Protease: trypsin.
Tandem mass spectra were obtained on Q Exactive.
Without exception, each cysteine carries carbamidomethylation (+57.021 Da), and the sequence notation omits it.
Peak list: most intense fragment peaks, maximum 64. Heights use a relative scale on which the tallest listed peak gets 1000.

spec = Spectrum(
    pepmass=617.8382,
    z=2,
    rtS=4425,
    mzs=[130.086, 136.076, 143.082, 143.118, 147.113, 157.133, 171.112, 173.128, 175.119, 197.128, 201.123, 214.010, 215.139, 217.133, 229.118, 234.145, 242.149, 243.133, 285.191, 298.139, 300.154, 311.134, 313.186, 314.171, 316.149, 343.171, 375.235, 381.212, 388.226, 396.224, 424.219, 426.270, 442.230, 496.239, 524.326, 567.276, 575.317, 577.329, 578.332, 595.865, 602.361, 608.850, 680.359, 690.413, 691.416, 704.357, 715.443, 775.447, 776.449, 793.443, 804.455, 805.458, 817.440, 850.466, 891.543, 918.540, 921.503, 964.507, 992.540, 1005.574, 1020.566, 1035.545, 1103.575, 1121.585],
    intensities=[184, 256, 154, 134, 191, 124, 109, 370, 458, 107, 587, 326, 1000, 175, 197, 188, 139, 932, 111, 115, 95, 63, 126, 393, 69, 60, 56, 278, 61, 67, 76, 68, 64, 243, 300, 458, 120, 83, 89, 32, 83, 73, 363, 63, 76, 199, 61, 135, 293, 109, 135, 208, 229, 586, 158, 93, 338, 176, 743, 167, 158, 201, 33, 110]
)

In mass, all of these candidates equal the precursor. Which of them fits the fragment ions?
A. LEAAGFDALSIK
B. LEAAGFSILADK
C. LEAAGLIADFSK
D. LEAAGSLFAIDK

C
Matched b and y ions by option: 9 for A, 9 for B, 14 for C and 9 for D.

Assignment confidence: 0.99
Assigned peaks: 130.086: y1-NH3+; 143.082: AA internal; 143.118: GL-CO internal; 147.113: y1+; 171.112: GL internal; 215.139: a2+; 234.145: y2+; 242.149: AGL internal; 243.133: b2+; 300.154: IAD internal; 313.186: AAGL internal; 314.171: b3+; 381.212: y3+; 424.219: b5-H2O+; 442.230: b5+; 496.239: y4+; 567.276: y5+; 680.359: y6+; 793.443: y7+; 850.466: y8+; 921.503: y9+; 992.540: y10+; 1103.575: y11-H2O+; 1121.585: y11+